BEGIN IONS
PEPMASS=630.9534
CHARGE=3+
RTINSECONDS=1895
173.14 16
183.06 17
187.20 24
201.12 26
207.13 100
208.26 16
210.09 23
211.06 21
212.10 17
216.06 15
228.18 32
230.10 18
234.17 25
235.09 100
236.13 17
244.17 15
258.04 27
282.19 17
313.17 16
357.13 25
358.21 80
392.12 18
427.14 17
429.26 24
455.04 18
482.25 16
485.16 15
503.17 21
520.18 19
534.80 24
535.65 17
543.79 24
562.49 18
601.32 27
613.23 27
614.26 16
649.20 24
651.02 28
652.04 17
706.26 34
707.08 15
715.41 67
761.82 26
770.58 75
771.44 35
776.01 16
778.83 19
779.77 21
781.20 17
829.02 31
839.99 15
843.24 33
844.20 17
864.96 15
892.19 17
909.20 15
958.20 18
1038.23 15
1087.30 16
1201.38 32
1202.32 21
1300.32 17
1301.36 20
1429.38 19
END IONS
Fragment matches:
y(2): 234.17
y(4): 392.12
y(5): 520.18
y(6): 649.20
y(7): 843.24
y(8): 958.20
y(9)^2: 543.79
y(10): 1201.38
y(10)^2: 601.32
y(11): 1300.32
y(11)^2: 651.02
y(12): 1429.38
y(12)^2: 715.41
y(13)^2: 779.77
y(14)^2: 829.02
b(2): 235.09
b(13)^2: 778.83
y(2)-H2O: 216.06
y(5)-NH3: 503.17
y(9)-H2O^2: 534.80
y(12)-H2O^2: 706.26
a(2): 207.13
y(7)+i: 844.20
y(10)+i: 1202.32
Proposed sequence: YAVQEVDQDH[Carbamidomethyl]EQGTSK
Chance of being right: 40%
Lower-ranked matches: YAVQEVDQDHE[Carbamidomethyl]QGTSK (25%); YAVQEVDQD[Carbamidomethyl]HEQGTSK (5%); other (30%)
Measured neutral mass: 1889.838 Da

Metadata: The biological material was derived from Plasmodium berghei ANKA. Sample conditions: strain: ANKA; material: purified gametocytes; extract: co-immunoprecipitation, on-bead trypsin digest. Protease: trypsin. The mass spectrometer used for acquisition was Orbitrap Fusion Lumos. Fragment masses are of low resolution, good to about 0.5 m/z.